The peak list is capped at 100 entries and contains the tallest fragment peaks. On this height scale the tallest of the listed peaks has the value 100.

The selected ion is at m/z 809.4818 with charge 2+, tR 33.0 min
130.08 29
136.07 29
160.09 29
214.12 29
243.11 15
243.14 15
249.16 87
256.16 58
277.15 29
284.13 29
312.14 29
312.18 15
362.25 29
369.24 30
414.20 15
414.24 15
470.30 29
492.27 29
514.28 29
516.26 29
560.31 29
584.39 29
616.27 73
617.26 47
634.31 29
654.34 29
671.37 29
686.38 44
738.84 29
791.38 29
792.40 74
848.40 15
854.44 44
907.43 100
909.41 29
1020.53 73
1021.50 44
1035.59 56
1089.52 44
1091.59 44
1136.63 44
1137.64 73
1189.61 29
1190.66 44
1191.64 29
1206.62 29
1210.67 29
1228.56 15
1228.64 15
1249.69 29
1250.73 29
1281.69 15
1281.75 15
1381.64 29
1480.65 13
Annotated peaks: 256.16 is b3, 560.31 is y11-NH3 2+, 1035.59 is y10, 1136.63 is y11, 1249.69 is y12
Top candidate: AAIILTGLGFNSVTIK
ID confidence: 90%
Neutral mass: 1616.949 Da | Order taken from the database: A1-I3, G7-K16

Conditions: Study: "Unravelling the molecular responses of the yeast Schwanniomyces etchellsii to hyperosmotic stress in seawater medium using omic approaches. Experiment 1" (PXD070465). The sample: organism: Schwanniomyces etchellsii; strain: CECT 11406; material: yeast cells. The protease used was trypsin. Spectra were acquired on TripleTOF 6600+.